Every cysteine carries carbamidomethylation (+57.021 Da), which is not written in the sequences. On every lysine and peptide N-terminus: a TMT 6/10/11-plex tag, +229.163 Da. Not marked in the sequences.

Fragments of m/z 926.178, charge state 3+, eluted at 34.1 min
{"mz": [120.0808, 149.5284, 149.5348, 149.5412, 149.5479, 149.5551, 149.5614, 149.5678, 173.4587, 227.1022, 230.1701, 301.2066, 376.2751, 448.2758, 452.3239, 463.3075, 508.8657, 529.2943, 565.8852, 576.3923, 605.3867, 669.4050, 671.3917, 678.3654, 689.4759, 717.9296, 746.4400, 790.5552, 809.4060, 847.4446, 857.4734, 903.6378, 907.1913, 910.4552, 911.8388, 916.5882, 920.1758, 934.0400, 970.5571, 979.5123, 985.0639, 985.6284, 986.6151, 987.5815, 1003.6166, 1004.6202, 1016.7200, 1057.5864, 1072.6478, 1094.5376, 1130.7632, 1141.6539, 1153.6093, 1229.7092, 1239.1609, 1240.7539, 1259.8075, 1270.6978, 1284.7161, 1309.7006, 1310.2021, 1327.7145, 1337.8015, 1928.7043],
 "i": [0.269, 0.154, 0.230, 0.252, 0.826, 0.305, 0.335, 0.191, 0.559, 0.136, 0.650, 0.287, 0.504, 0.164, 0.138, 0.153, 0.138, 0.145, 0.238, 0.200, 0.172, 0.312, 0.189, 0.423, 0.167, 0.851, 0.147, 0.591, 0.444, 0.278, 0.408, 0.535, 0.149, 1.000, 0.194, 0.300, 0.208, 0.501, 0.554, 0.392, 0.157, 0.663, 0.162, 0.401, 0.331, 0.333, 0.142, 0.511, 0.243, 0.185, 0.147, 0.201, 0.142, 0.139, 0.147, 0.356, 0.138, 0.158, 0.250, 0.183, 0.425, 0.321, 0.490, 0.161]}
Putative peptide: AFTEMTPSFFEENILGKK
Confidence: 99%
Mods: only the fixed ones | Molecular formula: C120[13C]12H205N24[15N]3O35S | Theoretical neutral mass: 2775.5126 Da | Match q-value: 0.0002 | From protein: Dynein axonemal heavy chain 6 (DNAH6, Q9C0G6) | Protein's organism: Homo sapiens | Measured neutral mass: 2775.512 Da | Order taken from the database: T3-E4, P7-S8, F9-E11, G16-K17
Labelled peaks: [(910.4552, "b6"), (230.1701, "intact tag"), (790.5552, "y3"), (903.6378, "y4"), (376.2751, "y1"), (934.0400, "y12++"), (809.4060, "b5"), (678.3654, "b4"), (301.2066, "b1"), (120.0808, "imm(F)"), (565.8852, "y6++"), (920.1758, "parent-H2O+++"), (1094.5376, "b8"), (448.2758, "b2"), (1130.7632, "y6"), (1016.7200, "y5"), (452.3239, "y4++"), (1259.8075, "y7"), (508.8657, "y5++")]

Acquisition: Source species: Homo sapiens. Conditions of this sample: material: sperm from semen; clinical group: normal. Proteolysis: trypsin. Which instrument and fragmentation? Orbitrap Fusion and HCD.